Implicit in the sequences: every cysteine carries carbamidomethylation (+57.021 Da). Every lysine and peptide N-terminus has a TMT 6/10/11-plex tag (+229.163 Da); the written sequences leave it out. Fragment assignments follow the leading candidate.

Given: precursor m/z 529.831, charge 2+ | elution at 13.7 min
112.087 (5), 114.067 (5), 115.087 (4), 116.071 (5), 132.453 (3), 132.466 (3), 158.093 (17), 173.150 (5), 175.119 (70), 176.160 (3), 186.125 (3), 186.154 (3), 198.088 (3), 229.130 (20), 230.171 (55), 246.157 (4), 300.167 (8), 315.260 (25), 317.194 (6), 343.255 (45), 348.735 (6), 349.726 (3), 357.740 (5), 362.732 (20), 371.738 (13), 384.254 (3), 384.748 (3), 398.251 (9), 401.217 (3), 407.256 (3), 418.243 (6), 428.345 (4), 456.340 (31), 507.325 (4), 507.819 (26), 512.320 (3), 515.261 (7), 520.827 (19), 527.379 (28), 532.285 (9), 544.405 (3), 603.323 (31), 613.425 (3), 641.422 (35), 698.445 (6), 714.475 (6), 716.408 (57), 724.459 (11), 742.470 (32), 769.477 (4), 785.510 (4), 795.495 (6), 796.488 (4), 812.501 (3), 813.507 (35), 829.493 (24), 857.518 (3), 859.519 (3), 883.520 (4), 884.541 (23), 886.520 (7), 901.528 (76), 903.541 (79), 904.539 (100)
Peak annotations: R-NH3 immonium = 112.087 | y1-NH3 = 158.093 | y1 = 175.119 | y2-NH3 = 229.130 | tag ion = 230.171 | y2 = 246.157 | y3-NH3 = 300.167 | a1 = 315.260 | y3 = 317.194 | b1 = 343.255 | y4-NH3 = 401.217 | y4 = 418.243 | a2 = 428.345 | b2 = 456.340 | y5-NH3 = 515.261 | prec-H2O^2 = 520.827 | b3 = 527.379 | y5 = 532.285 | y6 = 603.323 | a4 = 613.425 | b4 = 641.422 | a5 = 714.475 | y7 = 716.408 | b5-H2O = 724.459 | b5 = 742.470 | a6 = 785.510 | b6-H2O = 795.495 | b6 = 813.507 | b7 = 884.541
Top hit: LLANTAAR (confidence 0.99)
Chemical formula: C43[13C]4H84N13[15N]O13 | Calculated monoisotopic mass: 1057.6447 Da | Share of listed intensity explained: 57% | Residues the ladder does not order: none

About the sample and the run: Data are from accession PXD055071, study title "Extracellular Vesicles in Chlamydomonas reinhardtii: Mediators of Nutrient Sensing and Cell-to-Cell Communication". In terms of species, the sample is from Chlamydomonas reinhardtii. Recorded for this sample: material: extracellular vesicles from culture medium. Digestion protease: trypsin. Note that the data were acquired on Orbitrap Fusion with HCD fragmentation.